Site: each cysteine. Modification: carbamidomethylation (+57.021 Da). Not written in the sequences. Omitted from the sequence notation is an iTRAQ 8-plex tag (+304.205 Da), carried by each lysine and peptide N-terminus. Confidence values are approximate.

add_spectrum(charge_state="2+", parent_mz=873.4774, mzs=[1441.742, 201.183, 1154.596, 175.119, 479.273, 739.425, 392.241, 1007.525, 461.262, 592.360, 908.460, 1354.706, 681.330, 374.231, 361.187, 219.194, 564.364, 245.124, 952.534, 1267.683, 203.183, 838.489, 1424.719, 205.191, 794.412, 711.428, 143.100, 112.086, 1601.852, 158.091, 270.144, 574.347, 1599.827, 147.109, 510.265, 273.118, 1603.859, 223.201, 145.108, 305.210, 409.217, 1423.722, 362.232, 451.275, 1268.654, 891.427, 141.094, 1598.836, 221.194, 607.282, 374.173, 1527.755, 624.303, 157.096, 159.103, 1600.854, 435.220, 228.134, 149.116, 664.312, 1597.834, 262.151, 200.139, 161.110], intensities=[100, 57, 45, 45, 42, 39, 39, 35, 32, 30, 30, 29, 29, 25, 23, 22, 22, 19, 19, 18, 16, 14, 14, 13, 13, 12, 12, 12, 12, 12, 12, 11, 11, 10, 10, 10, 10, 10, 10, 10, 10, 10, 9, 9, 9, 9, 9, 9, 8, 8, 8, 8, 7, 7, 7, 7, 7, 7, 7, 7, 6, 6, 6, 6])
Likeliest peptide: SSIFVNIGNTFSR
Match confidence: confident, 99%
Modifications: only the fixed ones
Calculated mass: 1744.9415 Da
Cleavages seen: 12 of 12
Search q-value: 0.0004
Source protein: TPR-like protein (PTTT1_LOCUS27119, A0A8J9SXT9)
Location: 83-95
Taxon: Phaeodactylum tricornutum
Neutral mass: 1744.940 Da
Fragment annotation:
| m/z | ion |
|---|---|
| 175.119 | y1 |
| 262.151 | y2 |
| 409.217 | y3 |
| 510.265 | y4 |
| 624.303 | y5 |
| 681.330 | y6 |
| 794.412 | y7 |
| 908.460 | y8 |
| 1007.525 | y9 |
| 1154.596 | y10 |
| 1267.683 | y11 |
| 1354.706 | y12 |
| 392.241 | b1 |
| 479.273 | b2 |
| 592.360 | b3 |
| 739.425 | b4 |
| 838.489 | b5 |
| 952.534 | b6 |
| 158.091 | y1-NH3 |
| 245.124 | y2-NH3 |
| 607.282 | y5-NH3 |
| 664.312 | y6-NH3 |
| 891.427 | y8-NH3 |
| 461.262 | b2-H2O |
| 574.347 | b3-H2O |
| 451.275 | a2 |
| 564.364 | a3 |
| 711.428 | a4 |
| 200.139 | internal NI-CO |
| 228.134 | internal NI |
| 273.118 | internal GNT |
| 361.187 | internal FVN |
| 112.086 | imm R-NH3 |
| 305.210 | whole tag |

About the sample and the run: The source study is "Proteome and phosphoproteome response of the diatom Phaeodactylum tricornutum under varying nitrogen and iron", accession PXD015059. This one is from Phaeodactylum tricornutum. The digestion used trypsin. Acquired on LTQ Orbitrap Velos.